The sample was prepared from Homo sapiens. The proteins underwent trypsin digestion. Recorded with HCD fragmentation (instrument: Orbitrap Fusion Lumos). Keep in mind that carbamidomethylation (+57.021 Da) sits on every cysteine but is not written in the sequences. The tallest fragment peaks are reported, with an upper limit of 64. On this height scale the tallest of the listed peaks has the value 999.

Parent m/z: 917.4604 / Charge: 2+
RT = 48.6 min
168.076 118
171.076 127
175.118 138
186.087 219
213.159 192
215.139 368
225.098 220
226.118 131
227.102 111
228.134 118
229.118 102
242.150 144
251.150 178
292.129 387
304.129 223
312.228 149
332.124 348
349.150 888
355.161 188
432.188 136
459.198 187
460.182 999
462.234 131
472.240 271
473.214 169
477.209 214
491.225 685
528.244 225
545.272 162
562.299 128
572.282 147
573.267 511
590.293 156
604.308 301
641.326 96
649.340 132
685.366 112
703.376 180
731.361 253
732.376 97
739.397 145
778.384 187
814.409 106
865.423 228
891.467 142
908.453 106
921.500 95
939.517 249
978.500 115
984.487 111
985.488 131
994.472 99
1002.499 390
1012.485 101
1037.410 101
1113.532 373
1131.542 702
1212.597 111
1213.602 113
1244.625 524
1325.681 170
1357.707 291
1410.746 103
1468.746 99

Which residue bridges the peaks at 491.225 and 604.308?
A gap of 113.083 fits leucine or isoleucine (L/I), residue mass 113.084.

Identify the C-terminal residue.
Threonine, i.e. T.

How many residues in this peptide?
Peptide length = 16 residues.

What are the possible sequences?
QGYQLIEGNQVLHSFT
Confidence in the match: 0.99

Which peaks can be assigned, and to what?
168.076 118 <b2-H2O>
171.076 127 <n/a>
175.118 138 <n/a>
186.087 219 <b2>
213.159 192 <internal VL>
215.139 368 <n/a>
225.098 220 <internal HS>
226.118 131 <n/a>
227.102 111 <n/a>
228.134 118 <internal QV>
229.118 102 <n/a>
242.150 144 <internal QL>
251.150 178 <internal LH>
292.129 387 <internal YQ>
304.129 223 <n/a>
312.228 149 <n/a>
332.124 348 <b3-NH3>
349.150 888 <b3>
355.161 188 <n/a>
432.188 136 <n/a>
459.198 187 <b4-H2O>
460.182 999 <b4-NH3>
462.234 131 <internal GYQL>
472.240 271 <n/a>
473.214 169 <y4-H2O>
477.209 214 <b4>
491.225 685 <y4>
528.244 225 <n/a>
545.272 162 <n/a>
562.299 128 <a5>
572.282 147 <b5-H2O>
573.267 511 <b5-NH3>
590.293 156 <b5>
604.308 301 <y5>
641.326 96 <n/a>
649.340 132 <n/a>
685.366 112 <b6-H2O>
703.376 180 <b6>
731.361 253 <n/a>
732.376 97 <n/a>
739.397 145 <n/a>
778.384 187 <n/a>
814.409 106 <b7-H2O>
865.423 228 <n/a>
891.467 142 <n/a>
908.453 106 <precursor-H2O^2>
921.500 95 <n/a>
939.517 249 <n/a>
978.500 115 <n/a>
984.487 111 <y9-H2O>
985.488 131 <y9-H2O isotope>
994.472 99 <n/a>
1002.499 390 <y9>
1012.485 101 <n/a>
1037.410 101 <n/a>
1113.532 373 <b10-H2O>
1131.542 702 <b10>
1212.597 111 <b11-H2O>
1213.602 113 <b11-H2O isotope>
1244.625 524 <y11>
1325.681 170 <b12-H2O>
1357.707 291 <y12>
1410.746 103 <n/a>
1468.746 99 <y13-NH3>

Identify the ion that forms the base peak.
Peak m/z 460.182 -> b4-NH3: the first 4 residues (QGYQ), charge 1+ after loss of ammonia.

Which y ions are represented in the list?
y4, y5, y9, y11 and y12.

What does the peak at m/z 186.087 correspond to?
For m/z 186.087, the assignment is b2: the first 2 residues (QG), charge 1+.